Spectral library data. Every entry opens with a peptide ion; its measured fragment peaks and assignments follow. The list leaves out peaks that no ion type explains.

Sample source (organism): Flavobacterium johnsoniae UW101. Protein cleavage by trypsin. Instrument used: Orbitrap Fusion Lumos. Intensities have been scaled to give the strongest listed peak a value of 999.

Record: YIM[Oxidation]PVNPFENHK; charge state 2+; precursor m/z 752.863
m_z = 129.101 int = 50 id = y1-18, m_z = 130.086 int = 39 id = y1-17, m_z = 136.075 int = 398 id = imm(Y), m_z = 169.133 int = 45 id = PV-28 internal, m_z = 197.127 int = 41 id = PV internal, m_z = 245.094 int = 53 id = M[Oxidation]P internal, m_z = 249.159 int = 556 id = a2, m_z = 261.125 int = 67 id = IM[Oxidation] internal, m_z = 266.159 int = 57 id = y2-18, m_z = 277.154 int = 414 id = b2,
m_z = 284.171 int = 59 id = y2, m_z = 311.170 int = 157 id = PVN internal, m_z = 344.163 int = 93 id = M[Oxidation]PV internal, m_z = 360.190 int = 156 id = b3-64, m_z = 374.169 int = 37 id = PFE internal, m_z = 398.214 int = 118 id = y3, m_z = 406.177 int = 44 id = b3-18, m_z = 424.189 int = 377 id = b3, m_z = 458.206 int = 40 id = M[Oxidation]PVN internal, m_z = 488.211 int = 50 id = NPFE internal,
m_z = 509.244 int = 46 id = y4-18, m_z = 527.255 int = 51 id = y4, m_z = 541.273 int = 69 id = y9^2+, m_z = 582.792 int = 134 id = y10-64^2+, m_z = 605.785 int = 31 id = y10-18^2+, m_z = 606.281 int = 32 id = y10-17^2+, m_z = 614.791 int = 93 id = y10^2+, m_z = 625.272 int = 60 id = PFENH internal, m_z = 674.320 int = 46 id = y5, m_z = 684.334 int = 49 id = PVNPFE internal,
m_z = 720.865 int = 97 id = precursor-64^2+, m_z = 771.375 int = 476 id = y6, m_z = 867.400 int = 30 id = y7-18, m_z = 868.395 int = 85 id = y7-17, m_z = 885.418 int = 328 id = y7, m_z = 984.487 int = 106 id = y8, m_z = 1063.527 int = 110 id = y9-18, m_z = 1064.512 int = 244 id = y9-17, m_z = 1081.538 int = 999 id = y9, m_z = 1164.573 int = 150 id = y10-64,
m_z = 1228.569 int = 77 id = y10
Estimated probability: 0.99

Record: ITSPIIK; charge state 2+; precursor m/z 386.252
m_z = 86.096 int = 999 id = imm(L/I), m_z = 129.102 int = 152 id = y1-18, m_z = 147.113 int = 184 id = y1, m_z = 183.149 int = 115 id = PI-28 internal, m_z = 185.092 int = 88 id = SP internal, m_z = 187.144 int = 203 id = a2, m_z = 211.144 int = 190 id = PI internal, m_z = 215.138 int = 92 id = b2, m_z = 260.197 int = 294 id = y2, m_z = 298.176 int = 217 id = SPI internal,
m_z = 371.227 int = 89 id = a4, m_z = 399.222 int = 103 id = b4, m_z = 470.334 int = 236 id = y4, m_z = 512.307 int = 90 id = b5, m_z = 557.365 int = 127 id = y5, m_z = 658.416 int = 205 id = y6
Estimated probability: 0.99

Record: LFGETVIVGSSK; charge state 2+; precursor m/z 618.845
m_z = 120.080 int = 430 id = imm(F), m_z = 129.102 int = 25 id = y1-18, m_z = 130.086 int = 16 id = y1-17, m_z = 147.113 int = 21 id = y1, m_z = 173.128 int = 16 id = TV-28 internal, m_z = 177.102 int = 14 id = FG-28 internal, m_z = 183.113 int = 12 id = TV-18 internal, m_z = 185.165 int = 12 id = VI-28 internal, m_z = 187.071 int = 28 id = GE internal, m_z = 201.123 int = 31 id = TV internal,
m_z = 205.097 int = 58 id = FG internal, m_z = 213.160 int = 19 id = VI internal, m_z = 216.134 int = 16 id = y2-18, m_z = 233.165 int = 787 id = a2, m_z = 234.145 int = 37 id = y2, m_z = 261.160 int = 203 id = b2, m_z = 270.109 int = 33 id = GET-18 internal, m_z = 288.119 int = 47 id = GET internal, m_z = 296.197 int = 15 id = TVI-18 internal, m_z = 314.208 int = 33 id = TVI internal,
m_z = 318.181 int = 105 id = b3, m_z = 321.177 int = 53 id = y3, m_z = 334.140 int = 50 id = FGE internal, m_z = 360.188 int = 39 id = y4-18, m_z = 378.199 int = 280 id = y4, m_z = 387.188 int = 60 id = GETV internal, m_z = 419.229 int = 26 id = a4, m_z = 435.188 int = 20 id = FGET internal, m_z = 447.225 int = 22 id = b4, m_z = 459.258 int = 17 id = y5-18,
m_z = 477.267 int = 267 id = y5, m_z = 548.272 int = 12 id = b5, m_z = 553.299 int = 12 id = y11-18^2+, m_z = 553.802 int = 13 id = y11-18^2+ M+1, m_z = 572.341 int = 15 id = y6-18, m_z = 590.351 int = 265 id = y6, m_z = 629.331 int = 21 id = b6-18, m_z = 647.339 int = 21 id = b6, m_z = 689.420 int = 161 id = y7, m_z = 772.457 int = 19 id = y8-18,
m_z = 790.467 int = 323 id = y8, m_z = 901.497 int = 21 id = y9-18, m_z = 919.510 int = 86 id = y9, m_z = 958.520 int = 110 id = y10-18, m_z = 976.530 int = 999 id = y10, m_z = 1105.587 int = 20 id = y11-18, m_z = 1123.598 int = 202 id = y11
Estimated probability: 0.99